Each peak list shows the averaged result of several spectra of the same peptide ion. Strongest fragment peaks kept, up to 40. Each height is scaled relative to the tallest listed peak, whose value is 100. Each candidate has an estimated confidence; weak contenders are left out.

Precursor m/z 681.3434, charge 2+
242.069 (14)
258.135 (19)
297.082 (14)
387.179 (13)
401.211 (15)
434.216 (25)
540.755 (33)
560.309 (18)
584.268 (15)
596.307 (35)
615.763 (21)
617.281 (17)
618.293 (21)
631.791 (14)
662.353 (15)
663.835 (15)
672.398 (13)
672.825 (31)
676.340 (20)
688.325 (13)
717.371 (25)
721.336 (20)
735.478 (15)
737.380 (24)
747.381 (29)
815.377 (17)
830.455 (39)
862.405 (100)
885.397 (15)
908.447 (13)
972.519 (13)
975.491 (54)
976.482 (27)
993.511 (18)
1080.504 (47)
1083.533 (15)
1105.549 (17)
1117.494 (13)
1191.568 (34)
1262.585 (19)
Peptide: VASELDALEGTEK 0.99
PTMs: none
Elemental formula: C57H96N14O24
Theoretical neutral mass: 1360.6722 Da
Backbone bonds with an ion: 8 of 12
Peaks accounted for:
  258.135 b3
  387.179 b4
  434.216 y4
  631.791 y12 2+
  672.825 parent-NH3 2+
  676.340 y6
  747.381 y7
  862.405 y8
  975.491 y9
  976.482 y9 iso1
  1191.568 y11
  1262.585 y12

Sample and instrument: Sample: Zea mays. Fragmentation by CID.